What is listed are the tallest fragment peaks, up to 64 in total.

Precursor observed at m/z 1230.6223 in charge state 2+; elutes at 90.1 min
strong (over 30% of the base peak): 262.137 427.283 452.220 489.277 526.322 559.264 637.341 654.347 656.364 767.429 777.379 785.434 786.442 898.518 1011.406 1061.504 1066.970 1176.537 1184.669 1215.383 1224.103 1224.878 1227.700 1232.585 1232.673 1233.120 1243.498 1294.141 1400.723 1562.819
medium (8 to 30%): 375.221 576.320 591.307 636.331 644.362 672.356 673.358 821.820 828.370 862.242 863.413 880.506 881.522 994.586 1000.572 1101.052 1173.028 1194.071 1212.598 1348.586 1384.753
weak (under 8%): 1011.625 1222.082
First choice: EGTASILILLTDGDPTSGETNIDK
Chance of being right: 99%
Mods: none; Molecular formula: C104H174N26O42; Explained intensity: 32%; Backbone bonds with an ion: 12 of 23
Peak labels:
262.137	y2
375.221	y3
559.264	b6
644.362	a7
654.347	b7-H2O
672.356	b7
767.429	b8-H2O
785.434	b8
863.413	y8
880.506	b9-H2O
898.518	b9
1011.625	b10
1061.504	y10
1176.537	y11
1227.700	b12
1348.586	y13

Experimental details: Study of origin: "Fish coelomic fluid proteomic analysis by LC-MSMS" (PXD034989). Digestion of the proteins employed trypsin. Data were collected on timsTOF Pro.